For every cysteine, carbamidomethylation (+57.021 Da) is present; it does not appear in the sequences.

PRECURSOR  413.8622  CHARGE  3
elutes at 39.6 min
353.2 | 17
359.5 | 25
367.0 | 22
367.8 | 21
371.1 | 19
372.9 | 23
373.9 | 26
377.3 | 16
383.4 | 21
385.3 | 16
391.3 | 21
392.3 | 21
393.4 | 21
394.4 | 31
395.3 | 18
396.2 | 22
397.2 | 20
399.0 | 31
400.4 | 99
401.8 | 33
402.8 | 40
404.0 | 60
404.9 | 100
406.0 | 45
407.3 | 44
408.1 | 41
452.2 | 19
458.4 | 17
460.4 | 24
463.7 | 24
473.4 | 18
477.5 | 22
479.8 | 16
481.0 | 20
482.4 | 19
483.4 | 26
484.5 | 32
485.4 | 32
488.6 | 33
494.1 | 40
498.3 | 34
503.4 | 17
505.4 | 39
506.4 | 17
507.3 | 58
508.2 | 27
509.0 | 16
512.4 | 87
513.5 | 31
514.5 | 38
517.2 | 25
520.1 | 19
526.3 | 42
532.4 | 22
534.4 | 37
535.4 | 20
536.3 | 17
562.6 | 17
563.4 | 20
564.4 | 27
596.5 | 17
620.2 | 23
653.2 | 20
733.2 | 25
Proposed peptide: GMGGAMDLVSSSK (98%)
Modifications: none; Formula: C49H86N14O19S2; Precursor error: +1.0 ppm; Bond coverage: 2 of 12; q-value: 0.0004
Annotation:
507.3  y5
526.3  y11^2
733.2  b8
460.4  b10^2 or y9-H2O^2
620.2  b7 or y6
508.2  y5 M+1

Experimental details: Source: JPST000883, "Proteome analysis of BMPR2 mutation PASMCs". Sample source (organism): Mus musculus. Recorded for this sample: material: pulmonary artery smooth muscle cells; genotype: BMPR2 mutant, PERK conditional knockout; treatment: hypoxia. Proteolysis: trypsin. Measurements were performed with Orbitrap Fusion ETD as the instrument. Expect fragment mass errors of up to 0.5 m/z.